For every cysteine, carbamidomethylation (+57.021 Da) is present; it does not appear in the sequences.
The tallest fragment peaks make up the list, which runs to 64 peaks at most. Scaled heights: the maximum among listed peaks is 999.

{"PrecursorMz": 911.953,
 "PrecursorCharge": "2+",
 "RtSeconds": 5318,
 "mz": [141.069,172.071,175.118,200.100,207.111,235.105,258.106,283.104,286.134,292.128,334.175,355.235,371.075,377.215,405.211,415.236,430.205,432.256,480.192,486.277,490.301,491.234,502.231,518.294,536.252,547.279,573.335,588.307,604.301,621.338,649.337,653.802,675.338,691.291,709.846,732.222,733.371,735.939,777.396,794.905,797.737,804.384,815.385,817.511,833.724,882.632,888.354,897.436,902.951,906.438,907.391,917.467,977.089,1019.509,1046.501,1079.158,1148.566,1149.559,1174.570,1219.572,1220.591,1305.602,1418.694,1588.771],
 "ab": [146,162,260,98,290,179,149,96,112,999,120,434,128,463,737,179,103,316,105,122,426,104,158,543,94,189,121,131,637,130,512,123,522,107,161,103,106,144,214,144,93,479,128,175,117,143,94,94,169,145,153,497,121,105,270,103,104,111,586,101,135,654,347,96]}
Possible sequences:
#1 AYGLLMQELEAGDSGLR - 99%
Modified residues: none; Matched intensity: 73%; Backbone bonds with an ion: 13 of 16; From protein: glutaryl-CoA dehydrogenase (ETF) (acd_1, I3R142); Taxon: Haloferax mediterranei; Order not shown by the fragments: A1-Y2, S14-L16
Interpreted peaks:
292.128  b3+
405.211  b4+
1305.602  y12+
604.301  y6+
1174.570  y11+
518.294  b5+
675.338  y7+
649.337  b6+
917.467  y9+
804.384  y8+
377.215  a4+
490.301  a5+
1418.694  y13+
432.256  y4+
207.111  a2+
1046.501  y10+
175.118  y1+
777.396  b7+
547.279  y5+
235.105  b2+
415.236  y4-NH3+
902.951  prec-H2O++
709.846  y13++
502.231  LMQE internal
258.106  QE internal
906.438  b8+
794.905  y15++
621.338  a6+
334.175  YGL internal
1019.509  b9+
1148.566  b10+
1219.572  b11+
1588.771  y15+

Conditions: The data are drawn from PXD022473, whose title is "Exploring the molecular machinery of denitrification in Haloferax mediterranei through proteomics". Species of origin: Haloferax mediterranei ATCC 33500. Digestion was done with trypsin. For these spectra the fragmentation method was CID.